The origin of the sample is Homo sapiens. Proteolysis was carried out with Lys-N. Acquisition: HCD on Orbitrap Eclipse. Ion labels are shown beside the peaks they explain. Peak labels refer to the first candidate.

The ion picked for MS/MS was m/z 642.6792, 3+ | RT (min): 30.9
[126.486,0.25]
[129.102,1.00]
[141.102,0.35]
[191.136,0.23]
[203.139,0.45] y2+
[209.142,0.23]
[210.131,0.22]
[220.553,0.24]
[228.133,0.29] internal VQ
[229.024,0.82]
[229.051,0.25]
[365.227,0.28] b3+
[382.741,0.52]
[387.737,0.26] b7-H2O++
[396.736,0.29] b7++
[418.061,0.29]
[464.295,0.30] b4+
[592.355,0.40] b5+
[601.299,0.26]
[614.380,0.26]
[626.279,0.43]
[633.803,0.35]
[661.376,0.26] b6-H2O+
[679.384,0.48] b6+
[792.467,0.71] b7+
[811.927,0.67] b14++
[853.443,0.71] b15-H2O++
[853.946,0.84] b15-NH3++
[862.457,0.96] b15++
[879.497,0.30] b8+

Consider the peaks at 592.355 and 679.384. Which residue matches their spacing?
They sit 87.029 apart, and that matches serine (S) (residue mass 87.032).

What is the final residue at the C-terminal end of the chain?
Alanine, A.

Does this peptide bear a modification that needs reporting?
Nope.

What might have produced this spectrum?
KHVVQSISTQQEKETIA (confidence 99%)

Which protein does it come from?
ATP synthase peripheral stalk subunit b, mitochondrial (ATP5PB, P24539), residues 221 to 237.

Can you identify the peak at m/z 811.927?
m/z 811.927: b14++, the first 14 residues (KHVVQSISTQQEKE), charge 2+.

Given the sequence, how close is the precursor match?
The computed m/z is 642.6812; the error is therefore -3.1 ppm.